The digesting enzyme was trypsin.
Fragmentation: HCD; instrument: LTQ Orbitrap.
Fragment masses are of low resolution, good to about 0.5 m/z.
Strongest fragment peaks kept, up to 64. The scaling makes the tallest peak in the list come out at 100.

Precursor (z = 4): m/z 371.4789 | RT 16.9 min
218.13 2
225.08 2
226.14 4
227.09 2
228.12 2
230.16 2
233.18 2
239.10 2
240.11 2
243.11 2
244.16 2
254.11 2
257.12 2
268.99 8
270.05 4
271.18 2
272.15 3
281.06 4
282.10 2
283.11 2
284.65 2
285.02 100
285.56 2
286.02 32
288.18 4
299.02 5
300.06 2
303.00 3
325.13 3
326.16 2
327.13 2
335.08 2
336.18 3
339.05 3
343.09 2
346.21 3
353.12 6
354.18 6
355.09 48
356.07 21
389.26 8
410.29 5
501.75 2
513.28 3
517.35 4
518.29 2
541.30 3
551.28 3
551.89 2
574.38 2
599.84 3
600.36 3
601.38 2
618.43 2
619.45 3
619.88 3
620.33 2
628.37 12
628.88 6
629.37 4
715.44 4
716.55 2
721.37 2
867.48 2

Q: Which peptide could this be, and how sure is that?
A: VKGPVRMPTKTLR [high, 99%]

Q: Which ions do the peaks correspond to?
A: b3 (285.02), y2 (288.18), y3 (389.26), y4 (517.35), y4 iso1 (518.29), y9²⁺ (551.28), y10²⁺ (599.84), y5 (618.43), y11²⁺ (628.37), y6 (715.44), y6 iso1 (716.55)

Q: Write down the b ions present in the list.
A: b3.

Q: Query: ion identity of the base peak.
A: mz=285.02; ion=b3; description=the first 3 residues (VKG), charge 1+